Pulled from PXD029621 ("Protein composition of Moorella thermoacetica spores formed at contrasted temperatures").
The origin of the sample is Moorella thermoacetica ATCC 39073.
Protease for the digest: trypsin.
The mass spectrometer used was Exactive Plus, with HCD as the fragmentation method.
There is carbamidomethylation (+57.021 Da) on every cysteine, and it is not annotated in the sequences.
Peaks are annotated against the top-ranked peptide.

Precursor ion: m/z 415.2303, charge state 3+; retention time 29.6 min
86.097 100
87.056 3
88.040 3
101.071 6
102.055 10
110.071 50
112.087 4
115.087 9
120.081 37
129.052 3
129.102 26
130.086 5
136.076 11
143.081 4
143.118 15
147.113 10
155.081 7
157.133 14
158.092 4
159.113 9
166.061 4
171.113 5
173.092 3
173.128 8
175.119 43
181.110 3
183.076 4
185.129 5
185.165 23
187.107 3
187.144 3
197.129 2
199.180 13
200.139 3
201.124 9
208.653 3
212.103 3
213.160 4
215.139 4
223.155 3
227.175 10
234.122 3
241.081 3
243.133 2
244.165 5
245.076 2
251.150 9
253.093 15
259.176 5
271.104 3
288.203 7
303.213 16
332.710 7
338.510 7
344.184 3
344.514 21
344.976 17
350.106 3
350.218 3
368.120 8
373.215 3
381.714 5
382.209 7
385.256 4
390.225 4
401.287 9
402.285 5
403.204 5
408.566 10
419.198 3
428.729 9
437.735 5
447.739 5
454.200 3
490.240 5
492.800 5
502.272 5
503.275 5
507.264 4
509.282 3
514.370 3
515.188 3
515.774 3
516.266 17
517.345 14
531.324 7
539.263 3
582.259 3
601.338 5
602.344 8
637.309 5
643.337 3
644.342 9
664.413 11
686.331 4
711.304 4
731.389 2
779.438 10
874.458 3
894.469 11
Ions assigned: 175.119 [y1 +R]; 303.213 [y2 +K]; 208.653 [y3²⁺ +I]; 517.345 [y4 +T]; 259.176 [y4²⁺]; 664.413 [y5 +F]; 332.710 [y5²⁺]; 779.438 [y6 +N[Deamidated]]; 390.225 [y6²⁺]; 894.469 [y7 +D]; 447.739 [y7²⁺]; 516.266 [y8²⁺ +H]; 344.514 [y8³⁺]; 382.209 [y9³⁺ +L]; 213.160 [b2 +VL]; 350.218 [b3 +H]; 158.092 [y1-NH3]; 200.139 [y3-NH3²⁺]; 381.714 [y6-NH3²⁺]; 507.264 [y8-H2O²⁺]; 185.165 [a2]; 187.144 [int. TI-CO]; 197.129 [int. TI-H2O]; 215.139 [int. TI]; 223.155 [int. LH-CO]; 251.150 [int. LH]; 253.093 [int. HD]; 368.120 [int. HDN[Deamidated]]; 515.188 [int. HDN[Deamidated]F]; 86.097 [immonium L/I]; 88.040 [immonium D]; 110.071 [immonium H]; 112.087 [immonium R-NH3]; 120.081 [immonium F]
Putative peptide: VLHDN[Deamidated]FTIKR (prob. 0.99)
Modifications: deamidation on N5; Calculated monoisotopic mass: 1242.6721 Da; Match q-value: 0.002